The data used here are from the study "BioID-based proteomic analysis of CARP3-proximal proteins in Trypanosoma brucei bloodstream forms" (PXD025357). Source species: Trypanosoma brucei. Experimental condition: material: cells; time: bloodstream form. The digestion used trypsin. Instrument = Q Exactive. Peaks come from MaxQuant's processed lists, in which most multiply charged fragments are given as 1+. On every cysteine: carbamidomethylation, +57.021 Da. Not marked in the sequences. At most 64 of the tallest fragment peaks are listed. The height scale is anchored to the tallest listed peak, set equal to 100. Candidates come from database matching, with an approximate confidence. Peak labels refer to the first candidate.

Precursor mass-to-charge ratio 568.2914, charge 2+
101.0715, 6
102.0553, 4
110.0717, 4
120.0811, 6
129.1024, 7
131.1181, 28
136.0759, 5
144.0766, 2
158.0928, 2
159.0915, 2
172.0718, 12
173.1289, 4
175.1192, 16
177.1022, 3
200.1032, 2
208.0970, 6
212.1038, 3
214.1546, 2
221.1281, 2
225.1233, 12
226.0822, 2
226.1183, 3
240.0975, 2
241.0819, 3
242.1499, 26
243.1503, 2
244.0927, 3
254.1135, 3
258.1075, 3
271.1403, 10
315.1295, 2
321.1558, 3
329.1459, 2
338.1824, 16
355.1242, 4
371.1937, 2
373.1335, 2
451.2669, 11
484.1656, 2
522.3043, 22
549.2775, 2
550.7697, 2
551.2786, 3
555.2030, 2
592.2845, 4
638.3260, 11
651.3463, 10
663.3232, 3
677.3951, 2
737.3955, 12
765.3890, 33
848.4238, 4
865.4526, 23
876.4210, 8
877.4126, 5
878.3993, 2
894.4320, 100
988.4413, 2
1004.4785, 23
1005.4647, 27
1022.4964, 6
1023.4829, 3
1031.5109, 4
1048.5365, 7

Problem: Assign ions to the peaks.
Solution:
* 101.0715 = immonium Q
* 102.0553 = immonium E
* 136.0759 = immonium Y
* 158.0928 = y1-NH3+
* 175.1192 = y1+
* 214.1546 = a2+
* 225.1233 = b2-NH3+
* 226.0822 = internal-EN-H2O
* 240.0975 = internal-QE-H2O
* 242.1499 = b2+
* 243.1503 = b2+ isotope
* 244.0927 = internal-EN
* 258.1075 = internal-QE
* 315.1295 = internal-NEA
* 321.1558 = y2-NH3+
* 338.1824 = y2+
* 355.1242 = internal-ENE-H2O
* 371.1937 = b3+
* 373.1335 = internal-ENE
* 451.2669 = y3+
* 522.3043 = y4+
* 651.3463 = y5+
* 765.3890 = y6+
* 876.4210 = y7-H2O+
* 877.4126 = y7-NH3+
* 894.4320 = y7+
* 1004.4785 = y8-H2O+
* 1005.4647 = y8-NH3+
* 1022.4964 = y8+

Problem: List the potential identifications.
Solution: LQENEALYR (0.99)

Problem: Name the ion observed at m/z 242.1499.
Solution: The signal at m/z 242.1499 corresponds to b2+, namely the first 2 residues (LQ), charge 1+.

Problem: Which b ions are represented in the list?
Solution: b2 and b3.